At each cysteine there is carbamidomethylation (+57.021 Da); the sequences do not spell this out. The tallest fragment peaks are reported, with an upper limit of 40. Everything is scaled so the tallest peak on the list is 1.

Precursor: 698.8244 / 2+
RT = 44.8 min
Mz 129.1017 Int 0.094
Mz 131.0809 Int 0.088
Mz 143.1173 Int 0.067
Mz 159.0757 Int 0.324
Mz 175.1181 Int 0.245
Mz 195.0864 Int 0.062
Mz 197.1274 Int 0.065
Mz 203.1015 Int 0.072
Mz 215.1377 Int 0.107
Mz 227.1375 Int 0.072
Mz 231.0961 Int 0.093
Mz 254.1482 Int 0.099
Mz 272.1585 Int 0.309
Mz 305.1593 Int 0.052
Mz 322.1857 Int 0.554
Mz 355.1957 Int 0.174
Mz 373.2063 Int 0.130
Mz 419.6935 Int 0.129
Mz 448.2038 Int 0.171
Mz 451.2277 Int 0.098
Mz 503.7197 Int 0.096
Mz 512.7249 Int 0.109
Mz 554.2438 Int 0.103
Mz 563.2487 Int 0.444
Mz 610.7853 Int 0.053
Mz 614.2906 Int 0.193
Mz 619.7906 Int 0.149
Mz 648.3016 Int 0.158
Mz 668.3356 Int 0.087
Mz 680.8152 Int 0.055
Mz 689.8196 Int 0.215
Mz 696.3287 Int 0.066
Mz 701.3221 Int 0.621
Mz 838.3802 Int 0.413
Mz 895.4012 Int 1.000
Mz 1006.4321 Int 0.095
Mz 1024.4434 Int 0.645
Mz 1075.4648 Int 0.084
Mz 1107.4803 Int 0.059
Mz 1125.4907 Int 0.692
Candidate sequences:
#1 TGLTEGHSYEFR (prob. 99%)
Formula: C61H89N17O21 | Backbone bonds with an ion: 11 of 11 | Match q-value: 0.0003 | Species: Mus musculus | Neutral mass: 1395.634 Da | Residues whose order the peaks leave open: none
Matched peaks: a2 131.0809 | b2 159.0757 | y1 175.1181 | internal GH 195.0864 | internal LT-H2O 197.1274 | internal TE-CO 203.1015 | internal LT 215.1377 | internal TE 231.0961 | b3-H2O 254.1482 | b3 272.1585 | y2-NH3 305.1593 | y2 322.1857 | b4-H2O 355.1957 | b4 373.2063 | y6++ 419.6935 | y7++ 448.2038 | y3 451.2277 | y8-H2O++ 503.7197 | y8++ 512.7249 | y9-H2O++ 554.2438 | y9++ 563.2487 | y10-H2O++ 610.7853 | y4 614.2906 | y10++ 619.7906 | y11++ 648.3016 | a7 668.3356 | p-H2O++ 689.8196 | b7 696.3287 | y5 701.3221 | y6 838.3802 | y7 895.4012 | y8-H2O 1006.4321 | y8 1024.4434 | b10 1075.4648 | y9-H2O 1107.4803 | y9 1125.4907

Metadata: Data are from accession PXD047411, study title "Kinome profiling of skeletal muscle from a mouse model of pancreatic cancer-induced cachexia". Material from Mus musculus was analysed. Sample details: strain: C57BL/6J; material: quadriceps muscle; extract: multiplexed kinase inhibitor bead enrichment. The proteins underwent trypsin digestion. Tandem mass spectra were obtained on Q Exactive HF by means of HCD fragmentation.